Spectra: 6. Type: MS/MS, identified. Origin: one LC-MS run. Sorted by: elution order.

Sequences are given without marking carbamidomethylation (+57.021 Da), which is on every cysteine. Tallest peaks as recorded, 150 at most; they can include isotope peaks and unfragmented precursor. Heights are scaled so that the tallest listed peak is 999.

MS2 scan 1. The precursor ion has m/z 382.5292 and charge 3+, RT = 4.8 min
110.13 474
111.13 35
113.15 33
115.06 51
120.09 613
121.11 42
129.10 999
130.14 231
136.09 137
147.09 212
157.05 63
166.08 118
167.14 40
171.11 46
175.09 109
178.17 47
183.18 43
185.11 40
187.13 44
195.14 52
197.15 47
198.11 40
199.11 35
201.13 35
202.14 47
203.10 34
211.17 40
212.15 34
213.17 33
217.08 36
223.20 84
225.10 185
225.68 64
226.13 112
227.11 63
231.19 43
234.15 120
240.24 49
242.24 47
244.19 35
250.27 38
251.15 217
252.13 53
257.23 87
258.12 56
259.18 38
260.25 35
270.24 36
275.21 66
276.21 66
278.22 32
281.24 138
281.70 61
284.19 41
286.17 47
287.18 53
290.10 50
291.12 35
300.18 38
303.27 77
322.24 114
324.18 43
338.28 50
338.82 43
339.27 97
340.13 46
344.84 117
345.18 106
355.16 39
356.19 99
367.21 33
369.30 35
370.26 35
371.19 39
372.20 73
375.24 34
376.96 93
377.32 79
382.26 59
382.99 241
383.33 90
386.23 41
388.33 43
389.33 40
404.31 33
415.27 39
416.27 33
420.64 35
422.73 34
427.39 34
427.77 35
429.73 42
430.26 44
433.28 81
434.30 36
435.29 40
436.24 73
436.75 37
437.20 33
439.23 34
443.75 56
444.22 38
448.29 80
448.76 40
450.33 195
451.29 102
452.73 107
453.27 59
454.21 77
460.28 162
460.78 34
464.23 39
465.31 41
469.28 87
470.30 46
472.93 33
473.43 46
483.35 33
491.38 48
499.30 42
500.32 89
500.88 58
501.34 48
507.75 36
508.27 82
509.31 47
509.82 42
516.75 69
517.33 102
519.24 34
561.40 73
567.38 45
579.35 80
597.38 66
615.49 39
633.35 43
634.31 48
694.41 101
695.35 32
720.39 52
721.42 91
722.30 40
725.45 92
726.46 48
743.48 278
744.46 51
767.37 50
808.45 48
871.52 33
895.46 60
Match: LHSNDEFRK (confidence 0.99)
Theoretical neutral mass: 1144.5625 Da
Intensity explained: 30%
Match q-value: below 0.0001
Source protein: Tetratricopeptide TPR_2 repeat protein (Nmar_1019, A9A3I3)
Position in protein: 261-269
Stretches of unproven order: none
Peak assignments: 147.09: y1, 303.27: y2, 450.33: y3, 579.35: y4, 694.41: y5, 808.45: y6, 895.46: y7, 345.18: y8³⁺, 251.15: b2, 338.28: b3, 500.32: b8²⁺, 129.10: y1-H2O, 433.28: y3-NH3, 223.20: a2, 110.13: imm(H), 120.09: imm(F), 695.35: y5 iso1

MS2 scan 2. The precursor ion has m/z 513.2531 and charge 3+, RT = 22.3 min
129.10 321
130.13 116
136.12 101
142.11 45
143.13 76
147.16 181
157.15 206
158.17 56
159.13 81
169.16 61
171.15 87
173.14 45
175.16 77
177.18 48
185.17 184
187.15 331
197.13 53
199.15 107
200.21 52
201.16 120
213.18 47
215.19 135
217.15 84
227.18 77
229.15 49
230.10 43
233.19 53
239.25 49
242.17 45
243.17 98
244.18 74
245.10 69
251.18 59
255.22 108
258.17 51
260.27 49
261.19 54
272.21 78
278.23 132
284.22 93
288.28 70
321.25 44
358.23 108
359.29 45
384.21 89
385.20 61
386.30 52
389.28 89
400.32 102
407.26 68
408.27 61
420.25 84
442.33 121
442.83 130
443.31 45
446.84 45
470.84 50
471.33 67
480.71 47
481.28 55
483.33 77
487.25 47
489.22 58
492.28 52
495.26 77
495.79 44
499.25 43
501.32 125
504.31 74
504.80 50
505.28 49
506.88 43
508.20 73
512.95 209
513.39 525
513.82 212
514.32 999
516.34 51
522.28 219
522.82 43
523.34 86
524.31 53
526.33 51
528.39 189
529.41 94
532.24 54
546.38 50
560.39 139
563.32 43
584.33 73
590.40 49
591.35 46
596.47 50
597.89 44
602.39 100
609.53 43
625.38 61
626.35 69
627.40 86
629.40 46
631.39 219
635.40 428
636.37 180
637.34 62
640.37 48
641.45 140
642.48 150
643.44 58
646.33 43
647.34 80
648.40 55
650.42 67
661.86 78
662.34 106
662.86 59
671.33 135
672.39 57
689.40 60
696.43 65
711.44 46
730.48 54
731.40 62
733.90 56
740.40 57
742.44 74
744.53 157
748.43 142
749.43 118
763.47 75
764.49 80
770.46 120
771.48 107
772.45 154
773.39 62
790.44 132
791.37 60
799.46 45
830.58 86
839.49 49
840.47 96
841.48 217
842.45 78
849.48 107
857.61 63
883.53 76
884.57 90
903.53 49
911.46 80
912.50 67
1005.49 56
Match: KAGEDTSTILDEMK (confidence 0.99)
Theoretical neutral mass: 1536.7341 Da
Intensity explained: 19%
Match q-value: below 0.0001
Source protein: Serine--tRNA ligase (serS, A9A4V3)
Position in protein: 63-76
Stretches of unproven order: K1-G3, E4-D5
Peak assignments: 147.16: y1, 278.23: y2, 407.26: y3, 522.28: y4, 635.40: y5, 748.43: y6, 849.48: y7, 641.45: y11²⁺, 501.32: b5, 602.39: b6, 689.40: b7, 790.44: b8, 903.53: b9, 389.28: y3-H2O, 504.31: y4-H2O, 730.48: y6-H2O, 239.25: b3-H2O, 584.33: b6-H2O, 129.10: b3²⁺ or y1-H2O, 636.37: y5 iso1, 791.37: b8 iso1

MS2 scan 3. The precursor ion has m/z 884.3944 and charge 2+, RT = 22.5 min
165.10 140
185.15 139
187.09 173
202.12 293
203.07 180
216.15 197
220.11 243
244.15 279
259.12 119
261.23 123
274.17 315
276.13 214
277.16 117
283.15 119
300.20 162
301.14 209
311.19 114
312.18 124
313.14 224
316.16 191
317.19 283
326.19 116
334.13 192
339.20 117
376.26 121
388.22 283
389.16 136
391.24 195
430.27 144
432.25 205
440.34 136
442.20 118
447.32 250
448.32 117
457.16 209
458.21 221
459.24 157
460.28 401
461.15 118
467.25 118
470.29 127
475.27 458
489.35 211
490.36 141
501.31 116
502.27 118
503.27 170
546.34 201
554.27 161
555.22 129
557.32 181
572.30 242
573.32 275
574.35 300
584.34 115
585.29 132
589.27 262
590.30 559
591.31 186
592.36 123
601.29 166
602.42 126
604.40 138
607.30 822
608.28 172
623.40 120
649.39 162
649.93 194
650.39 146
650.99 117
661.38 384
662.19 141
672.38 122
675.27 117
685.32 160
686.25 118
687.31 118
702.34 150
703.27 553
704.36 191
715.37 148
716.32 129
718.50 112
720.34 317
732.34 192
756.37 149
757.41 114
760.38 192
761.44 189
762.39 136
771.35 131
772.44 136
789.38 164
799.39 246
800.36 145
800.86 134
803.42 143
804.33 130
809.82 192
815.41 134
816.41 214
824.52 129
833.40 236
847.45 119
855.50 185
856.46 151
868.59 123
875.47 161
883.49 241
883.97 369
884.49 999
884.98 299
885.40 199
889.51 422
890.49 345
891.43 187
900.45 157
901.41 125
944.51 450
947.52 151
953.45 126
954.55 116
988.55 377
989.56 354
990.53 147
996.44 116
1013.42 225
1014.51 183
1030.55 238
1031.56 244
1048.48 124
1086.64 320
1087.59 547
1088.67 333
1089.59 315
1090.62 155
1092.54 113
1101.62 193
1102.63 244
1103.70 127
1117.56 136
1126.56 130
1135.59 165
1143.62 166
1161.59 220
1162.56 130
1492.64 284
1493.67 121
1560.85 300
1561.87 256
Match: QSNFNEINTISGENSN (confidence 0.98)
Theoretical neutral mass: 1766.7707 Da
Intensity explained: 18%
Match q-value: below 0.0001
Source protein: ABC-3 protein (Nmar_0330, A9A442)
Position in protein: 299-314
Stretches of unproven order: Q1-S2, N3-I7, T9-I10, S11-E13, S15-N16
Peak assignments: 220.11: y2, 334.13: y3, 607.30: y6, 216.15: b2, 833.40: b7, 947.52: b8, 1161.59: b10, 502.27: y5-H2O, 312.18: b3-H2O, 313.14: b3-NH3, 460.28: b4-NH3, 573.32: b5-H2O, 574.35: b5-NH3, 815.41: b7-H2O, 816.41: b7-NH3, 1143.62: b10-H2O, 702.34: b6-H2O or y7-H2O, 720.34: y7 or b6, 1030.55: b9-H2O or y10-H2O, 1031.56: b9-NH3 or y10-NH3, 1048.48: y10 or b9, 875.47: precursor-H2O²⁺, 461.15: b4-NH3 iso1, 608.28: y6 iso1, 1162.56: b10 iso1

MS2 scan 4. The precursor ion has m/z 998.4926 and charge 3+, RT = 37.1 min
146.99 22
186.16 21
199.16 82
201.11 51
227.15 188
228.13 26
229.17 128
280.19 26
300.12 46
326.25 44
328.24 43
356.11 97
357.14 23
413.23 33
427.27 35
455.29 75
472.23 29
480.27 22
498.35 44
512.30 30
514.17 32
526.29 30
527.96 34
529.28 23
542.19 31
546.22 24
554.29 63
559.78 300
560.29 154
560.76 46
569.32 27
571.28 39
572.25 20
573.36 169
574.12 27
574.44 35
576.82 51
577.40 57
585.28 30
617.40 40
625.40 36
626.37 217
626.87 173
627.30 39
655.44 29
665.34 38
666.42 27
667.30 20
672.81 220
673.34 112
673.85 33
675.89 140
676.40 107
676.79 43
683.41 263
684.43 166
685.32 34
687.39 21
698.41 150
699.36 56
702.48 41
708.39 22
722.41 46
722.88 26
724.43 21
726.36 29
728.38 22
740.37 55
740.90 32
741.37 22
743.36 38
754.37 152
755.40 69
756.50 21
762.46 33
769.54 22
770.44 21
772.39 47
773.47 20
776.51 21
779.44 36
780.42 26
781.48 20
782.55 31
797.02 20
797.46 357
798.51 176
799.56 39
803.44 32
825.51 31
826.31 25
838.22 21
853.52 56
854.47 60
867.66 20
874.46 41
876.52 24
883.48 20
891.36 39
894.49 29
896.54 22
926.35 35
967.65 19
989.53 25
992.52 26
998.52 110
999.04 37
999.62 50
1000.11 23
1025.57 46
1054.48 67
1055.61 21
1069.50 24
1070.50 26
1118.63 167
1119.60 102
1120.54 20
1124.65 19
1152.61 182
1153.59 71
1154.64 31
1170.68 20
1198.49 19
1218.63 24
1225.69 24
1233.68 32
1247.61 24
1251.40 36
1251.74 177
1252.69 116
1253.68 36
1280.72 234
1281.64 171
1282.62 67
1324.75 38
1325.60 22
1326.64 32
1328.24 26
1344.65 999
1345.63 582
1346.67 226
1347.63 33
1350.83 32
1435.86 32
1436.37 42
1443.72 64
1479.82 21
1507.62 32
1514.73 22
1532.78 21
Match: IIVGDAEVPEEVVEAVPEPM[+15.9949]ATEPAEEK (confidence 0.99)
Theoretical neutral mass: 2992.4475 Da
Intensity explained: 47%
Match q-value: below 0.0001
Source protein: Blue (Type 1) copper domain protein (Nmar_0185, A9A1W0)
Position in protein: 180-207
Stretches of unproven order: G4-D5, P19-M20, T22-E23, P24-K28
Peak assignments: 573.36: y5, 803.44: y7, 874.46: y8, 1118.63: y10, 559.78: y10²⁺, 1247.61: y11, 1344.65: y12, 672.81: y12²⁺, 1443.72: y13, 1514.73: y14, 227.15: b2, 326.25: b3, 498.35: b5, 569.32: b6, 698.41: b7, 797.46: b8, 894.49: b9, 1152.61: b11, 1251.74: b12, 626.37: b12²⁺, 675.89: b13²⁺, 1479.82: b14, 779.44: b8-H2O, 876.52: b9-H2O, 1233.68: b12-H2O, 199.16: a2, 699.36: b7 iso1, 798.51: b8 iso1, 1119.60: y10 iso1, 1153.59: b11 iso1, 1252.69: b12 iso1, 1345.63: y12 iso1

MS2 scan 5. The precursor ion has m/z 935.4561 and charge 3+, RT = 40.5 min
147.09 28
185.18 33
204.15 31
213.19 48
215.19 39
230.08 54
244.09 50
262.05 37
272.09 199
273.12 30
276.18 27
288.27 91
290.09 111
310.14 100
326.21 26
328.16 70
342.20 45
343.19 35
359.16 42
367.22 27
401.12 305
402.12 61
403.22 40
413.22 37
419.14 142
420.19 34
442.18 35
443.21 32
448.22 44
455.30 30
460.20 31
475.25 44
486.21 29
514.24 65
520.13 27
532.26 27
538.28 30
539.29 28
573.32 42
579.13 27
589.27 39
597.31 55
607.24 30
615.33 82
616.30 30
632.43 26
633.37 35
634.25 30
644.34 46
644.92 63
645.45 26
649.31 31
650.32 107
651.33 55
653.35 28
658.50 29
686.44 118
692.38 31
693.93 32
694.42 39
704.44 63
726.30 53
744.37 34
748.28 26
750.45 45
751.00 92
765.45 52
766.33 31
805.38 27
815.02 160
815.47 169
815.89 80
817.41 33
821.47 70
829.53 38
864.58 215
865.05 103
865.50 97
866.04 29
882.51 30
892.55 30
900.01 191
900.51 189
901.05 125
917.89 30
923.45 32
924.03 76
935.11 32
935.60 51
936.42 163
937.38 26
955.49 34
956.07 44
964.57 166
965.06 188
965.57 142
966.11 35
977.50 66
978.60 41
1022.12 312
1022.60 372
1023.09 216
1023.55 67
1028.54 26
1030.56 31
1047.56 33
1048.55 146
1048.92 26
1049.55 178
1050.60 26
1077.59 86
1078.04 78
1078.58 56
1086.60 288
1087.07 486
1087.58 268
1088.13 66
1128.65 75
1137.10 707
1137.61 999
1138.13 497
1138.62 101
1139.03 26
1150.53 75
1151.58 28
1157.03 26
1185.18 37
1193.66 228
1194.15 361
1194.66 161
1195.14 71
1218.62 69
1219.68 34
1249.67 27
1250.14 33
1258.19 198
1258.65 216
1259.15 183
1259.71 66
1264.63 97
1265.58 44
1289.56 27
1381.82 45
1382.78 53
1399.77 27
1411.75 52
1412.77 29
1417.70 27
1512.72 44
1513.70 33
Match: ECELTEDEAVEIVNIRPTSMAELR (confidence 0.99)
Theoretical neutral mass: 2803.3368 Da
Intensity explained: 28%
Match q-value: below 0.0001
Source protein: DNA-directed RNA polymerase subunit Rpo4 (rpo4, A9A2P0)
Position in protein: 59-82
Stretches of unproven order: E1-C2, E11-S19, M20-E22, L23-R24
Peak assignments: 288.27: y2, 310.14: y5²⁺, 815.02: y14²⁺, 864.58: y15²⁺, 900.01: y16²⁺, 964.57: y17²⁺, 1022.12: y18²⁺, 1086.60: y19²⁺, 1137.10: y20²⁺, 1193.66: y21²⁺, 1258.19: y22²⁺, 290.09: b2, 419.14: b3, 532.26: b4, 633.37: b5, 272.09: b2-H2O, 401.12: b3-H2O, 615.33: b5-H2O, 262.05: a2, 1077.59: b9 or y19-H2O²⁺, 402.12: b3-H2O iso1, 420.19: b3 iso1, 616.30: b5-H2O iso1

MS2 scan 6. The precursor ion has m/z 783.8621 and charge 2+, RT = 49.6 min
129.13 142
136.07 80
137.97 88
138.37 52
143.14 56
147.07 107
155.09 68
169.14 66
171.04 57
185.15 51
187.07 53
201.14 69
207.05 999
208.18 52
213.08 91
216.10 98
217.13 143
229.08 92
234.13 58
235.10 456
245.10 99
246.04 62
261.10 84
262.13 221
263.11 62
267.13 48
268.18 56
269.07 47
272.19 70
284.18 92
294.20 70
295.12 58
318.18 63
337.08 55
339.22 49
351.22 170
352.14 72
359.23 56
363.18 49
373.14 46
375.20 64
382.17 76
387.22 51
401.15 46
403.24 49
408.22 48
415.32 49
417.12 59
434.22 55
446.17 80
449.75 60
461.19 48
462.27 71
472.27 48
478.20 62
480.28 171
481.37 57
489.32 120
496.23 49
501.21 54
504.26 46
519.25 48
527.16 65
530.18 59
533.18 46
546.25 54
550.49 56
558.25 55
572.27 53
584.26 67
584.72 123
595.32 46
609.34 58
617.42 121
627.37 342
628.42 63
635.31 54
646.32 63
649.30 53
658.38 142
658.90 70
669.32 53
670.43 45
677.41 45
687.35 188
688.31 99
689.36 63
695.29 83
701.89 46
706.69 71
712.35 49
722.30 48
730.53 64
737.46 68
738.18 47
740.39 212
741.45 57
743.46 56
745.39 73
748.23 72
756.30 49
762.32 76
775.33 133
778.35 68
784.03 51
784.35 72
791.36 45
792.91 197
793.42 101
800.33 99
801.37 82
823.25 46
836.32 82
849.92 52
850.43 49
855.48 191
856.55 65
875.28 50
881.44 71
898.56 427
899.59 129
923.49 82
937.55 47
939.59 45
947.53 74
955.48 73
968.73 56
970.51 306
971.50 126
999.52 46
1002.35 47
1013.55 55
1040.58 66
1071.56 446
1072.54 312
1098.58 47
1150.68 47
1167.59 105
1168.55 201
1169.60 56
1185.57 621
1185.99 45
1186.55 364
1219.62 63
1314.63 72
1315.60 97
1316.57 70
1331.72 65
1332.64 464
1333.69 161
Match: SFFNTDDIFEGFK (confidence 0.99)
Theoretical neutral mass: 1565.7038 Da
Intensity explained: 45%
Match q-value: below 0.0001
Source protein: Heat shock protein HSP20 (Nmar_0010, A9A501)
Position in protein: 17-29
Stretches of unproven order: S1-F2
Peak assignments: 147.07: y1, 294.20: y2, 351.22: y3, 480.28: y4, 627.37: y5, 740.39: y6, 855.48: y7, 970.51: y8, 1071.56: y9, 1185.57: y10, 1332.64: y11, 235.10: b2, 382.17: b3, 496.23: b4, 712.35: b6, 129.13: y1-H2O, 462.27: y4-H2O, 609.34: y5-H2O, 1167.59: y10-H2O, 1168.55: y10-NH3, 1314.63: y11-H2O, 1315.60: y11-NH3, 217.13: b2-H2O, 478.20: b4-H2O, 695.29: b6-NH3, 923.49: b8-NH3, 207.05: a2, 481.37: y4 iso1, 628.42: y5 iso1, 741.45: y6 iso1, 856.55: y7 iso1, 971.50: y8 iso1, 1072.54: y9 iso1, 1169.60: y10-NH3 iso1, 1316.57: y11-NH3 iso1, 1333.69: y11 iso1

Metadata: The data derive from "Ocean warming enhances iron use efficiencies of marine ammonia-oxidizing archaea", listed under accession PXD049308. The sample is from Nitrosopumilus maritimus SCM1. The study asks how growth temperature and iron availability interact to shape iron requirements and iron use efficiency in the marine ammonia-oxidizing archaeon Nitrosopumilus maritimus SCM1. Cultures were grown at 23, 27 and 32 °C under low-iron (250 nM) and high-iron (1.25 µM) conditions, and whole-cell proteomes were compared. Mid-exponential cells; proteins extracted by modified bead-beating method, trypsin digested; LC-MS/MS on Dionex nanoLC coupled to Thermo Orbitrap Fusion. Sample details: strain: SCM1; material: whole cells; medium: trace metal clean medium with 1 mM ammonia. Protease for the digest: trypsin. Instrument of acquisition: Orbitrap Fusion. Fragment tolerance: 0.5 m/z.